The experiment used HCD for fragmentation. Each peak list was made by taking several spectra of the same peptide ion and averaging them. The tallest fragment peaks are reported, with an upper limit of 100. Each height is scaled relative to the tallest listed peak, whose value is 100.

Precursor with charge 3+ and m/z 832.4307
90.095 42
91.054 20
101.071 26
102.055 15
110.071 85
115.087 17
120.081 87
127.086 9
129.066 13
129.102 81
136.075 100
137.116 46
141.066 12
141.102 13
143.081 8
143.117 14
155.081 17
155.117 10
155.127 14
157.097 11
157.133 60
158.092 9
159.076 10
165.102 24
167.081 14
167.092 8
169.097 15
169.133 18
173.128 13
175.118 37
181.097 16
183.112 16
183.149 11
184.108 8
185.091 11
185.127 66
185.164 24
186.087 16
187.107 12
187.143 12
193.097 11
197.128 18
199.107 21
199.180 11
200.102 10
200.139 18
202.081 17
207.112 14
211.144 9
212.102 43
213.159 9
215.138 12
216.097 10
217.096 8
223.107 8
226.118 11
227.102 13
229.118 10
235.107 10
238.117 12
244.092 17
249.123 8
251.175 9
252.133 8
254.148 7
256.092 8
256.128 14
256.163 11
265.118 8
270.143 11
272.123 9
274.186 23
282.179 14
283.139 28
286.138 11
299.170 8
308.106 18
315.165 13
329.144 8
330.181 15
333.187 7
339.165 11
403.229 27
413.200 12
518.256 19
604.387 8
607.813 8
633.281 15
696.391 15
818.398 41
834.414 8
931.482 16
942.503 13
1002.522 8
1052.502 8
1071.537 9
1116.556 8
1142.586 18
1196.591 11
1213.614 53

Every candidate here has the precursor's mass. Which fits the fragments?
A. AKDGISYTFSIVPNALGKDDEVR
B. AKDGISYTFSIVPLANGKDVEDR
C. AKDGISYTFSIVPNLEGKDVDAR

A, that is, AKDGISYTFSIVPNALGKDDEVR. Series b and y, matched ions: 12 for A, 9 for B and 8 for C.

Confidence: high, 99%
Annotated peaks:
m/z 175.118: y1 +R
m/z 274.186: y2 +V
m/z 403.229: y3 +E
m/z 518.256: y4 +D
m/z 633.281: y5 +D
m/z 818.398: y7 +GK
m/z 931.482: y8 +L
m/z 1002.522: y9 +A
m/z 1116.556: y10 +N
m/z 1213.614: y11 +P
m/z 200.139: b2 +AK
m/z 315.165: b3 +D
m/z 1196.591: y11-NH3
m/z 183.112: b2-NH3
m/z 1052.502: b10-H2O
m/z 283.139: PNA internal
m/z 286.138: DGI internal
m/z 299.170: NAL internal
m/z 102.055: imm E
m/z 120.081: imm F
m/z 136.075: imm Y